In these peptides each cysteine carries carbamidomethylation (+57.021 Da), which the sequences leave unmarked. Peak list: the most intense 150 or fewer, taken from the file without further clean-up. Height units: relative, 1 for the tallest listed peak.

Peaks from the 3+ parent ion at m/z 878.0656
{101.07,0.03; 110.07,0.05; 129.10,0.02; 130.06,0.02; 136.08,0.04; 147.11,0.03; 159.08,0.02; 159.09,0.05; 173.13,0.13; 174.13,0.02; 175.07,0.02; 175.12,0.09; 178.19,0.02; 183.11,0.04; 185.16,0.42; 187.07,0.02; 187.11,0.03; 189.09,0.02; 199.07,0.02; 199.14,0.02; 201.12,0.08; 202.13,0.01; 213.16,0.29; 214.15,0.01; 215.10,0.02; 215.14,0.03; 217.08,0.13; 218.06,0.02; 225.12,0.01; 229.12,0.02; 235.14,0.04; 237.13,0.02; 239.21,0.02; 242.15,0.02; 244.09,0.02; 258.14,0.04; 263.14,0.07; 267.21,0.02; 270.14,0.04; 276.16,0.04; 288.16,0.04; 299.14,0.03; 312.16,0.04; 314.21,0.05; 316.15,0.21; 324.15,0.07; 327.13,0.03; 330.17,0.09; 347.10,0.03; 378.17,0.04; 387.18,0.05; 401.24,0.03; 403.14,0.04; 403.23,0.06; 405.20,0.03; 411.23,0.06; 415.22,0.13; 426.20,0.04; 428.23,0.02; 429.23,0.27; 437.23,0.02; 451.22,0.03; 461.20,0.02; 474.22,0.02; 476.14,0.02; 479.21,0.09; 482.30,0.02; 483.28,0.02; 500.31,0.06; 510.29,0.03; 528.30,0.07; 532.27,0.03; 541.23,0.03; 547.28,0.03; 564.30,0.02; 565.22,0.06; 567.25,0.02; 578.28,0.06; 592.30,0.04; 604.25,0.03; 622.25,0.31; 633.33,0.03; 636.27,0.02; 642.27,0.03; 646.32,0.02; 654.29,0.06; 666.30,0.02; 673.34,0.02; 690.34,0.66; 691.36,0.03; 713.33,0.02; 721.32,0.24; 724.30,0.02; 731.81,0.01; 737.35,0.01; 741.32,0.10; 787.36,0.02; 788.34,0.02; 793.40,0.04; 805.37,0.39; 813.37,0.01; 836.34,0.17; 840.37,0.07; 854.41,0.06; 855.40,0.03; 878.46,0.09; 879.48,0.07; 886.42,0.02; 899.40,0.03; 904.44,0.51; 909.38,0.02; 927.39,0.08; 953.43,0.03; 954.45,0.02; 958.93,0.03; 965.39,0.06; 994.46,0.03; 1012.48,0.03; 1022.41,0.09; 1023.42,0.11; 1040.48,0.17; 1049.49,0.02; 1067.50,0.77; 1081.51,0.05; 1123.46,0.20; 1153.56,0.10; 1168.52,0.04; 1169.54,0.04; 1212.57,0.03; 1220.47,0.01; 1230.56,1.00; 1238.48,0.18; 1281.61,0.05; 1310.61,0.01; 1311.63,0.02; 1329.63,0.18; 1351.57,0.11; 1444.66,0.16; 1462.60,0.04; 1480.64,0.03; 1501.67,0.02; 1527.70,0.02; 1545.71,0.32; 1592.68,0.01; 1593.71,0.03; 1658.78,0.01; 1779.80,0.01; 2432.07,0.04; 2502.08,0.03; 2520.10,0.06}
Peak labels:
mz,ion
101.07,imm(Q)
110.07,imm(H)
129.10,y1-18
147.11,y1
159.09,imm(W)
173.13,a2
174.13,a2 isotope
183.11,b2-18
201.12,b2
202.13,b2 isotope
258.14,y2-18
270.14,b3-18
276.16,y2
288.16,b3
312.16,int LDT-18
330.17,int LDT
347.10,int GCE
405.20,y3
428.23,int WIQ
437.23,int HWI
476.14,int GCEE
622.25,y5
721.32,y6
731.81,y13-17^2+
788.34,y14-17^2+
836.34,y7
840.37,y22^3+
965.39,y8
1012.48,a9
1022.41,y9
1040.48,b9
1123.46,y10
1153.56,b10
1220.47,y11-18
1238.48,y11
1281.61,b11
1351.57,y12
1462.60,y13-17
2432.07,y21
2502.08,y22-17
Likeliest peptide: ISSSNEVHWIQLDTGEDVGCEEK
Confidence: 99%
Mods: only the fixed ones
Formula: C110H170N30O43S
Error: -0.3 ppm
Intensity explained: 24%
Bond coverage: 16 of 22
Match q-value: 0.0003
Residues the ladder does not order: S4-W9, G19-C20

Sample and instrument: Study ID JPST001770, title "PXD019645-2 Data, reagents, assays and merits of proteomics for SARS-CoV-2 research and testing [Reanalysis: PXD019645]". Cleaved with trypsin. The instrument was Orbitrap Fusion Lumos.